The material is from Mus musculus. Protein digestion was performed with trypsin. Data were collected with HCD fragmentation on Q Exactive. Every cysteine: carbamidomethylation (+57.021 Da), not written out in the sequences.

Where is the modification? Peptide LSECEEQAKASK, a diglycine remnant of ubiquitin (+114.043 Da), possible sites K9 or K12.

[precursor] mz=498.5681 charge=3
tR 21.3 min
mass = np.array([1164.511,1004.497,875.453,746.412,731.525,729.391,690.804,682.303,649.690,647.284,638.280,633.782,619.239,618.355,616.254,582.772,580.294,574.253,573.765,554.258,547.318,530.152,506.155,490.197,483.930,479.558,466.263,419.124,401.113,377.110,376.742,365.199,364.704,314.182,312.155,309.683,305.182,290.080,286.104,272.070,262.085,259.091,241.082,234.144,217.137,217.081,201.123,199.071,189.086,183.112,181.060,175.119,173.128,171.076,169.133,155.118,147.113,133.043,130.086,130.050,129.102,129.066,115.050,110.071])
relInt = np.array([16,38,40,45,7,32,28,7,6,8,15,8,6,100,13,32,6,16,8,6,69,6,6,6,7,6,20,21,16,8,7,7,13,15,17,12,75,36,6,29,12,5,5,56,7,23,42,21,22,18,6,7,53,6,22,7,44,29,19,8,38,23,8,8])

Checked against y_1 at 147.113, y_2 at 234.144 and y_3 at 305.182: K9 fits, no fit for K12. The modification lies on K9, hence LSECEEQAK(+114.04)ASK.

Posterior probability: 99%
Peak assignments:
147.113 y_1
234.144 y_2
305.182 y_3
547.318 y_4
618.355 y_5
309.683 y_5 2+
746.412 y_6
875.453 y_7
1004.497 y_8
1164.511 y_9
582.772 y_9 2+
647.284 y_10 2+
690.804 y_11 2+
201.123 b_2
490.197 b_4
619.239 b_5
129.102 y_1-H2O
130.086 y_1-NH3
729.391 y_6-NH3
364.704 y_6-H2O 2+
365.199 y_6-NH3 2+
573.765 y_9-H2O 2+
574.253 y_9-NH3 2+
638.280 y_10-H2O 2+
682.303 y_11-NH3 2+
183.112 b_2-H2O
312.155 b_3-H2O
173.128 a_2
189.086 internal SE-CO
199.071 internal SE-H2O
217.081 internal SE
241.082 internal EE-H2O
259.091 internal EE
262.085 internal EC-CO
272.070 internal EC-H2O
290.080 internal EC
314.182 internal AK(+114.04)
377.110 internal SEC
401.113 internal ECE-H2O
419.124 internal ECE
506.155 internal SECE
133.043 immonium C(cam)